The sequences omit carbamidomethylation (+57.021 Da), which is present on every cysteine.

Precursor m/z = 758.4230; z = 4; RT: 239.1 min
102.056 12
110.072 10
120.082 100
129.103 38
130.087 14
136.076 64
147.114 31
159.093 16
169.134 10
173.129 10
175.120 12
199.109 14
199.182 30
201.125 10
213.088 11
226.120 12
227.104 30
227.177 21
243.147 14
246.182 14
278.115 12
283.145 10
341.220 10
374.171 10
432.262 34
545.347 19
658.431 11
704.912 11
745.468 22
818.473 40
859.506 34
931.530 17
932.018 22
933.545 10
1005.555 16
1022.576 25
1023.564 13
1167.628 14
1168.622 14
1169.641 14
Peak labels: y1+ at 147.114 | y2+ at 246.182 | y3+ at 432.262 | y4+ at 545.347 | y5+ at 658.431 | y6+ at 745.468 | y7+ at 859.506 | y8+ at 1022.576 | y9+ at 1169.641 | b2+ at 227.177 | b3+ at 341.220 | b15++ at 818.473 | b17++ at 931.530 | y1-H2O+ at 129.103 | y1-NH3+ at 130.087 | y8-NH3+ at 1005.555 | a2+ at 199.182 | internal SI-CO at 173.129 | internal PE-CO at 199.109 | internal SI at 201.125 | internal DP at 213.088 | internal PE at 227.104 | internal NK at 243.147 | internal YN at 278.115 | internal PEF at 374.171 | Imm-E at 102.056 | Imm-F at 120.082 | Imm-Y at 136.076 | Imm-W at 159.093
Ranked matches:
1. ILNKPVGLKDLESIDPEFYNSLIWVK	0.90
Modifications: none | Formula: C143H224N32O40 | Theoretical neutral mass: 3029.6478 Da | Precursor error: +5.0 ppm | Bond coverage: 12 of 25 | Taxon: Homo sapiens | Residues whose order the peaks leave open: K4-D15, P16-E17

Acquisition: The sample originates from Homo sapiens. Conditions of this sample: material: cell line; strain: OVCA433. Digestion was done with trypsin. The fragmentation method was HCD.